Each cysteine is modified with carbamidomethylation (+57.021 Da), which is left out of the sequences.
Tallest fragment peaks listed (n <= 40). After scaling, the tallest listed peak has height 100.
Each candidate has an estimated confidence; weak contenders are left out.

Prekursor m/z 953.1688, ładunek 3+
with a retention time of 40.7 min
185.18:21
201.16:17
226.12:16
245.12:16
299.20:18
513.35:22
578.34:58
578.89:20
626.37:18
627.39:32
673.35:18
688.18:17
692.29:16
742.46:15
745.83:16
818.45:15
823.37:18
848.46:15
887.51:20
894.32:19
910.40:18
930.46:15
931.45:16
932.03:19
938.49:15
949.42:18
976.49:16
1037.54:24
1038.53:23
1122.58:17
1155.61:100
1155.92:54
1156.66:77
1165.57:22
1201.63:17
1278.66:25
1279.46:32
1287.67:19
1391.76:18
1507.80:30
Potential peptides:
1) ISTEELLTTKCDVLVPGALENQIDAK: 90%
Chemical formula: C123H209N31O44S
Theoretical neutral mass: 2856.4790 Da
Matched intensity: 29%
Backbone bonds with an ion: 8 of 25
From protein: Glutamate dehydrogenase (Nmar_1312, A9A2G9)
Taxon: Nitrosopumilus maritimus
Peak annotations:
b2 201.16
y11 2+ 578.34
b6 673.35
b13 2+ 745.83
b8 887.51
y8 930.46
y11 1155.61
y23 2+ 1278.66
b12 1391.76

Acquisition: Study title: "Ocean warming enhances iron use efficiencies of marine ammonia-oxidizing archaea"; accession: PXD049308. Origin (species): Nitrosopumilus maritimus SCM1. Conditions of this sample: strain: SCM1; material: whole cells; medium: trace metal clean medium with 1 mM ammonia. The proteins had been digested by trypsin. Instrument: Orbitrap Fusion. The fragment scans are low resolution (about ±0.5 m/z).